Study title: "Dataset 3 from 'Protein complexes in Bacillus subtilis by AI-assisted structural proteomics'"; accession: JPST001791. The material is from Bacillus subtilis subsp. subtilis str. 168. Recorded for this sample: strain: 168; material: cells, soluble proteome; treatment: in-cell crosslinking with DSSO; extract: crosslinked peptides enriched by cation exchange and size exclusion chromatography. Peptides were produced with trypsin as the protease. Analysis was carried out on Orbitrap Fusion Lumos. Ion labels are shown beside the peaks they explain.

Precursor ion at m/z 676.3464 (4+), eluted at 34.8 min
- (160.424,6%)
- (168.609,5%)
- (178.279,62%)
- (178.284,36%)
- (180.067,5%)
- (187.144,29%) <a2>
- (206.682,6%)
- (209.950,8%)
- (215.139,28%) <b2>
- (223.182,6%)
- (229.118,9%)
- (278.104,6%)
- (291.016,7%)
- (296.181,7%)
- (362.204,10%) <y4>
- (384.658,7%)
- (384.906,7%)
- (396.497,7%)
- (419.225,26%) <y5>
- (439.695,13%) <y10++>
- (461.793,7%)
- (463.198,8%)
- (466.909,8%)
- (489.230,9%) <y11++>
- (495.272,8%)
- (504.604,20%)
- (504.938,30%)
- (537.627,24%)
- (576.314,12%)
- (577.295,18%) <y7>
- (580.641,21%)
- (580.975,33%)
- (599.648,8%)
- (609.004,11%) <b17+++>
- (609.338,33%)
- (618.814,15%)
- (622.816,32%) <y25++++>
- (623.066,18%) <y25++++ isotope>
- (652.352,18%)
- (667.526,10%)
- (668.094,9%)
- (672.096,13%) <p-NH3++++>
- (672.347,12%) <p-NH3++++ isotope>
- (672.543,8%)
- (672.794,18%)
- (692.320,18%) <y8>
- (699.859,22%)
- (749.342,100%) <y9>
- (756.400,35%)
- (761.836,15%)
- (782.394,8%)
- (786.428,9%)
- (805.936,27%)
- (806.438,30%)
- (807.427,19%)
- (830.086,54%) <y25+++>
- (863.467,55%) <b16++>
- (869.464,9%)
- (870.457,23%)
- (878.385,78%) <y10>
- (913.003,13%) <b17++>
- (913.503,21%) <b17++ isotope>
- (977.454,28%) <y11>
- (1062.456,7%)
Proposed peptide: LTPAGSRNPAKNELYLVEGDSAGGSAK
Certainty: 0.90
Matched intensity: 46%; Backbone bonds with an ion: 8 of 26; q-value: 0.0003; Protein: DNA topoisomerase 4 subunit B (parE, Q59192); Location: 412-438; Protein's organism: Bacillus subtilis; Measured neutral mass: 2701.356 Da; Residues the ladder does not order: L1-T2, P3-L16, S21-A22, G24-K27